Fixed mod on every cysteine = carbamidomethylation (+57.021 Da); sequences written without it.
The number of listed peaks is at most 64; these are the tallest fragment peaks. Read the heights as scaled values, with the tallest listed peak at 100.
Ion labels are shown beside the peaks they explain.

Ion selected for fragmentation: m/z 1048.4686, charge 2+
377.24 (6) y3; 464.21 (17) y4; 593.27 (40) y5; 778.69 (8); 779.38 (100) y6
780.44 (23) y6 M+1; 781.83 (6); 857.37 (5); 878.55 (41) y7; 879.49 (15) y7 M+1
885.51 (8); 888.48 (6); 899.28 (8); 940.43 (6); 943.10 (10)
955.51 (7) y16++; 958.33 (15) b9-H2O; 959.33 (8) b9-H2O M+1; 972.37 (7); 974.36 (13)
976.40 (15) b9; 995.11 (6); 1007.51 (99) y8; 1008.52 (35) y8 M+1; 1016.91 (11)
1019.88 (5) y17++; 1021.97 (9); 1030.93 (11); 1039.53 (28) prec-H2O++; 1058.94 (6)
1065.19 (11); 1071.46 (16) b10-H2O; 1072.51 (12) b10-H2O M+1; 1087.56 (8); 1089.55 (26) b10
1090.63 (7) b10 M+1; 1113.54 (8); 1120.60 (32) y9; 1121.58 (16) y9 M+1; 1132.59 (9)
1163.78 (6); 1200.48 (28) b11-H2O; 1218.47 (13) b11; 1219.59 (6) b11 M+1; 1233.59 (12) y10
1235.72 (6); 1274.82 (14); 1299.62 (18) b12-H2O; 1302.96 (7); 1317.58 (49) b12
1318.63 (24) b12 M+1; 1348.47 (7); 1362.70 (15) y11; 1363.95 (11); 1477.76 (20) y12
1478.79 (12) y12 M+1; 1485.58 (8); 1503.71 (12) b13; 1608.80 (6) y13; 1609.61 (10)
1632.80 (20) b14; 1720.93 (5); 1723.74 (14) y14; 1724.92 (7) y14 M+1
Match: GESVDMDELIEVWESAMR
Probability correct: 99%
Modified residues: none; Chemical formula: C88H138N22O33S2; Calculated monoisotopic mass: 2094.9238 Da; Mass error: -0.6 ppm; Matched intensity: 78%; Cleavages seen: 14 of 17; Stretches of unproven order: S3-V4, A16-R18

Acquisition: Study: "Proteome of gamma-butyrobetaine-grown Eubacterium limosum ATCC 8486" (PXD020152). Species sampled: Eubacterium limosum. Conditions of this sample: strain: ATCC 8486; genome: CP019962.1; material: cells; treatment: gamma-butyrobetaine as growth substrate; dose: 50 mM; medium: defined anaerobic low salt medium. Enzymatic digestion was performed using trypsin. Analysis was carried out on Orbitrap Fusion. Expect fragment mass errors of up to 0.5 m/z.